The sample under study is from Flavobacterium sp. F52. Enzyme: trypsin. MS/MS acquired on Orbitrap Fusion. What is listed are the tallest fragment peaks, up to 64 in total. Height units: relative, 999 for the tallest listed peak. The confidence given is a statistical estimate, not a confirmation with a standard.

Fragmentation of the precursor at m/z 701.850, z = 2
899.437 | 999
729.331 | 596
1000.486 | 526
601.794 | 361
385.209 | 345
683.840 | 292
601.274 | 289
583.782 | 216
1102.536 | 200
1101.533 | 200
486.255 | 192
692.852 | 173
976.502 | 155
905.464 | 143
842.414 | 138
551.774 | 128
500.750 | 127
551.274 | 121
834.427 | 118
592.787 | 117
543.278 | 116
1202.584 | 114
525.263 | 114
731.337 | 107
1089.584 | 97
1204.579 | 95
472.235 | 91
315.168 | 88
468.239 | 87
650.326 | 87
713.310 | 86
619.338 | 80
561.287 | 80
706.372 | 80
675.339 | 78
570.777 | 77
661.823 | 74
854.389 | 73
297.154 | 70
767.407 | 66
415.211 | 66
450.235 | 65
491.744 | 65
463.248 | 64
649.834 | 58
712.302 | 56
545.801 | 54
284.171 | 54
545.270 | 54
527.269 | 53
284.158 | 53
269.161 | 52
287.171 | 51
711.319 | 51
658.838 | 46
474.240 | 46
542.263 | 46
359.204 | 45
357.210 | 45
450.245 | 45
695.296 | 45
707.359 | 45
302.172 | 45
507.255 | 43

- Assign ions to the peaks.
    415.211 y3
  472.235 y4
  601.274 y5
  729.331 y6
  842.414 y7
  899.437 y8
  1000.486 y9
  500.750 y9++
  1101.533 y10
  551.274 y10++
  1202.584 y11
  601.794 y11++
  302.172 b3
  561.287 b6
  711.319 y6-H2O
  712.302 y6-NH3
  491.744 y9-H2O++
  542.263 y10-H2O++
  592.787 y11-H2O++
  649.834 y12-NH3++
  284.158 b3-H2O
  385.209 b4-H2O
  486.255 b5-H2O
  543.278 b6-H2O
  692.852 parent-H2O++
  551.774 y10++ iso1
  1102.536 y10 iso1

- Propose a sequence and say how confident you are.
  1) SLTTTGIQEGHMK 0.99
Likely interfering peptide: NTVIAAQSGVAGSTK (2+), giving b3 315.168, y5 463.248, y7 619.338, y8 706.372, y9 834.427, y10 905.464, y11 976.502, y12 1089.584